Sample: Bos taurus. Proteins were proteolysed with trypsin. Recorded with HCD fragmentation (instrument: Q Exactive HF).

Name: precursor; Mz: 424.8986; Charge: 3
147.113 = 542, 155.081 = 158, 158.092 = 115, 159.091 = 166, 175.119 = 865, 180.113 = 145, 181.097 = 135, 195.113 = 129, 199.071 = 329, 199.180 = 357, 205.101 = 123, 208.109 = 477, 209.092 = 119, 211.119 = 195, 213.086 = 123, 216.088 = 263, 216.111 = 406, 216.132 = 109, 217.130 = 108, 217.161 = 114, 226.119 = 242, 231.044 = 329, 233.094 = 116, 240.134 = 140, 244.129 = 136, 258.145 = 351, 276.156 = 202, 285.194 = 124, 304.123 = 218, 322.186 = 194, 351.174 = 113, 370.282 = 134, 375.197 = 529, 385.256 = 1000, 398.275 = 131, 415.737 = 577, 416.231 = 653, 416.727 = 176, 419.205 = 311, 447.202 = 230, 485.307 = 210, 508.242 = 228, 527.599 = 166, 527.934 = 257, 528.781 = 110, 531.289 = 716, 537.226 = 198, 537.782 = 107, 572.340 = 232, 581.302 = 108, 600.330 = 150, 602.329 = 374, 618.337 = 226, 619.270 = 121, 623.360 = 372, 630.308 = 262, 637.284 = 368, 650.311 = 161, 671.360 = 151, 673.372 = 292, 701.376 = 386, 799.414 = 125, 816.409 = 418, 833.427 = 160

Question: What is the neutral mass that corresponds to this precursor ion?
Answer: That works out to 1271.674 Da: (m/z − 1.00728) × 3.

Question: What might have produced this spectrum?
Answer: RKWEAAGVAER
Chance of being right: 0.99

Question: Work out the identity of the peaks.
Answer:
- 175.119: y1
- 375.197: y3
- 531.289: y5
- 602.329: y6
- 673.372: y7
- 600.330: b4
- 671.360: b5
- 799.414: b7
- 158.092: y1-NH3
- 159.091: immonium W

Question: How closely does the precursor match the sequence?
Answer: theoretical_mz=424.8984; error=+0.4 ppm.

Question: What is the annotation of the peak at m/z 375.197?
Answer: mz=375.197; ion=y3; description=the last 3 residues (AER), charge 1+